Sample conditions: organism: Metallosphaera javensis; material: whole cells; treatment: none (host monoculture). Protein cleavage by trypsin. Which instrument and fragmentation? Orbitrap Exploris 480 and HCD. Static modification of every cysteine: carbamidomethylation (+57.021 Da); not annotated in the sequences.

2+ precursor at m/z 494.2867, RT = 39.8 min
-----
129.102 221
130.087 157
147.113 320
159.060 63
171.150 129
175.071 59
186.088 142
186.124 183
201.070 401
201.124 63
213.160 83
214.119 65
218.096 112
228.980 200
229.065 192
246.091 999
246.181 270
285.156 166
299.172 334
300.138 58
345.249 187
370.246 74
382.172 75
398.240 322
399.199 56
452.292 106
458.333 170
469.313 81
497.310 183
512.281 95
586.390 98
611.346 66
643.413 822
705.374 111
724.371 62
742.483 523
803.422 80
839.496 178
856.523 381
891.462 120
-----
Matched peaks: y1-H2O at 129.102; y1-NH3 at 130.087; y1 at 147.113; int(GQ) at 186.088; int(NV-CO) at 186.124; int(LV) at 213.160; int(NV) at 214.119; a2 at 218.096; b2-NH3 at 229.065; b2 at 246.091; y2 at 246.181; int(VGQ) at 285.156; int(GQL) at 299.172; y3 at 345.249; int(VGQL) at 398.240; int(NVGQ) at 399.199; y4 at 458.333; y5 at 586.390; y6 at 643.413; y7 at 742.483; y8-NH3 at 839.496; y8 at 856.523
Top hit: MNVGQLVVK
Confidence in the match: 99%
Mods: none
Formula: C43H78N12O12S
Calculated monoisotopic mass: 986.5583 Da
Precursor error: +0.6 ppm
Share of listed intensity explained: 75%
Backbone bonds with an ion: 8 of 8
Cleavage: one end was not made by the enzyme
Residues whose order the peaks leave open: none